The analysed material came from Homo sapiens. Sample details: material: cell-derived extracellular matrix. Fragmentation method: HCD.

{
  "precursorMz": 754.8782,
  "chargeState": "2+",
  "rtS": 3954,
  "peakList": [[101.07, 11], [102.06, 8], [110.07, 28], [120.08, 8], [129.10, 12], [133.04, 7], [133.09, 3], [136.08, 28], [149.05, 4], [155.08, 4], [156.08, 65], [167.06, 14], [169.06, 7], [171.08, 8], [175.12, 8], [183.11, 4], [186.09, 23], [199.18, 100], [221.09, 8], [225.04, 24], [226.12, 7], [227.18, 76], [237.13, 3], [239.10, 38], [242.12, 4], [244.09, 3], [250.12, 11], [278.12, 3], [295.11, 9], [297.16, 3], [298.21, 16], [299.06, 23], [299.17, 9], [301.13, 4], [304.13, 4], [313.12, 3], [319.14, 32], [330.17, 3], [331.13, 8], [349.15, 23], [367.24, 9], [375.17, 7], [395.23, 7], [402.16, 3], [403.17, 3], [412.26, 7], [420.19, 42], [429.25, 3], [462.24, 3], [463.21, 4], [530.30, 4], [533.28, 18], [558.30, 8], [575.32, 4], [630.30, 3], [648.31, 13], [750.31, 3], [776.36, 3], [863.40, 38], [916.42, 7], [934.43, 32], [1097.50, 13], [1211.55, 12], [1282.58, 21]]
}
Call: LLANYASQN(+0.98)ITYH
Posterior probability: 0.95
Molecular formula: C68H101N17O22
Monoisotopic mass: 1507.7307 Da
Precursor error: +7.4 ppm
Intensity explained: 74%
Bonds covered: 11 of 12
Residues whose order the peaks leave open: none
Peaks accounted for:
101.07 → immonium Q
110.07 → immonium H
136.08 → immonium Y
156.08 → y(1)
186.09 → internal-AN
199.18 → a(2)
227.18 → b(2)
244.09 → internal-QN(+0.98)
250.12 → internal-NY-CO
278.12 → internal-NY
298.21 → b(3)
299.17 → internal-LAN
301.13 → y(2)-H2O
313.12 → internal-SQN(+0.98)-H2O
319.14 → y(2)
330.17 → internal-N(+0.98)IT
331.13 → internal-SQN(+0.98)
349.15 → internal-ANY
395.23 → b(4)-NH3
402.16 → internal-ASQN(+0.98)
412.26 → b(4)
420.19 → y(3)
462.24 → internal-LANY
533.28 → y(4)
558.30 → b(5)-NH3
575.32 → b(5)
630.30 → y(5)-H2O
648.31 → y(5)
776.36 → y(6)
863.40 → y(7)
916.42 → y(8)-H2O
934.43 → y(8)
1097.50 → y(9)
1211.55 → y(10)
1282.58 → y(11)